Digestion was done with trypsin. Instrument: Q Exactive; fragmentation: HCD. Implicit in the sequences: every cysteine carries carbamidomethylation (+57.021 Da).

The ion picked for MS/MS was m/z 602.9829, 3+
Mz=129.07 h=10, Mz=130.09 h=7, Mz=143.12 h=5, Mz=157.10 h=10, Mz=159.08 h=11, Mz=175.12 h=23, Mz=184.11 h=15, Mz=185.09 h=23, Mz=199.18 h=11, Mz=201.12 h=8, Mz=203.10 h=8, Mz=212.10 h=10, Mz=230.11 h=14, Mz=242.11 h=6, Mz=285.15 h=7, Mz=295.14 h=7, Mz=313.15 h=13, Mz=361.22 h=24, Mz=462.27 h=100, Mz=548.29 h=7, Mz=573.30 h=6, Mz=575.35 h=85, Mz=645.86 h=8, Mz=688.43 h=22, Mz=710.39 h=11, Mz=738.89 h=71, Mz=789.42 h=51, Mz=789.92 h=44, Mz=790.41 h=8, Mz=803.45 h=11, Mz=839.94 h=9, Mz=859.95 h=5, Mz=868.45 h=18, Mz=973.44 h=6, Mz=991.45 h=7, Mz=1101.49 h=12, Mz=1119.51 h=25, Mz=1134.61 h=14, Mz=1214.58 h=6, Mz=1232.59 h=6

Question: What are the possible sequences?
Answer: AGTTGERPFSDIITSVR
Match probability: 0.99

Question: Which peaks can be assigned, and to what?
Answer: 129.07 is b2+, 159.08 is GT internal, 175.12 is y1+, 185.09 is TT-H2O internal, 203.10 is TT internal, 212.10 is b3-H2O+, 230.11 is b3+, 313.15 is b4-H2O+, 361.22 is y3+, 462.27 is y4+, 575.35 is y5+, 645.86 is y11++, 688.43 is y6+, 710.39 is y12++, 738.89 is y13++, 789.42 is y14++, 803.45 is y7+, 839.94 is y15++, 868.45 is y16++, 1101.49 is b11-H2O+, 1119.51 is b11+, 1134.61 is y10+, 1214.58 is b12-H2O+, 1232.59 is b12+